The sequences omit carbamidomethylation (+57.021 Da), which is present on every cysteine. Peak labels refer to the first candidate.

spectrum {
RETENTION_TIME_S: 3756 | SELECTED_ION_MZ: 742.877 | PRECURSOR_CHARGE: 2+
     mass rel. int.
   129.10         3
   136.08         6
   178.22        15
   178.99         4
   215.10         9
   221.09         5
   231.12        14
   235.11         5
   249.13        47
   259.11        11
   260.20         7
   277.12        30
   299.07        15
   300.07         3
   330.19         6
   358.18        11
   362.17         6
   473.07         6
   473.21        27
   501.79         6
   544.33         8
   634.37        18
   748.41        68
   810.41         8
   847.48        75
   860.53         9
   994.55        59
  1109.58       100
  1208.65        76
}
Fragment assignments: {"260.20": "y2", "634.37": "y5", "748.41": "y6", "847.48": "y7", "994.55": "y8", "1109.58": "y9", "1208.65": "y10", "277.12": "b2", "259.11": "b2-18", "358.18": "b3-18", "473.21": "b4-18", "249.13": "a2", "215.10": "internal VD", "362.17": "internal FVD"}
Top hit: EFVDFVNTCLIK
P(correct): 99%
Explained intensity: 83%
Cleavages seen: 7 of 11
Protein: mitogen-activated protein kinase kinase (Mkk4, Q7KPX5)
Residues: 359-370
Neutral mass: 1483.739 Da

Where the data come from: Material from Drosophila melanogaster was analysed. Conditions of this sample: strain: S2 cells; material: nuclear extract; extract: immunoprecipitation eluate. The digest was prepared with trypsin. Acquired on Orbitrap Fusion Lumos.